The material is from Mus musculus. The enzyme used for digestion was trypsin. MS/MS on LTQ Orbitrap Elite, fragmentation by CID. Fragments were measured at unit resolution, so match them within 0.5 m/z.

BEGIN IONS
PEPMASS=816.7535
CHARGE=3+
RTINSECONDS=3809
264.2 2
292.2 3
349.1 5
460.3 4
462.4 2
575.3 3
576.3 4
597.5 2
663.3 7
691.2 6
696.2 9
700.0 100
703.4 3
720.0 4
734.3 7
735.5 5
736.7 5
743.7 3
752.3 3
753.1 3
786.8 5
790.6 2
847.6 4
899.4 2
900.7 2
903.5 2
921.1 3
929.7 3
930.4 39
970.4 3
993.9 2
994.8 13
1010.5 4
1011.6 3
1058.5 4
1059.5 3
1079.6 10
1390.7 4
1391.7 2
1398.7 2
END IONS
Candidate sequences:
* [Carbamidomethyl]-YAGLKPEELPTC[Carbamidomethyl]ESLKDTIAR, probability 70%
Measured neutral mass: 2447.239 Da
Peak labels:
264.2 → a2
292.2 → b2
349.1 → b3
460.3 → y4
462.4 → b4
575.3 → y5
696.2 → y12^2+
700.0 → b12-H2O^2+
703.4 → y6
752.3 → y13^2+
903.5 → y8
921.1 → y16-H2O^2+
930.4 → y16^2+
994.8 → b17^2+
1058.5 → b9
1059.5 → b9 isotope
1390.7 → y12
1391.7 → y12 isotope
1398.7 → b12-H2O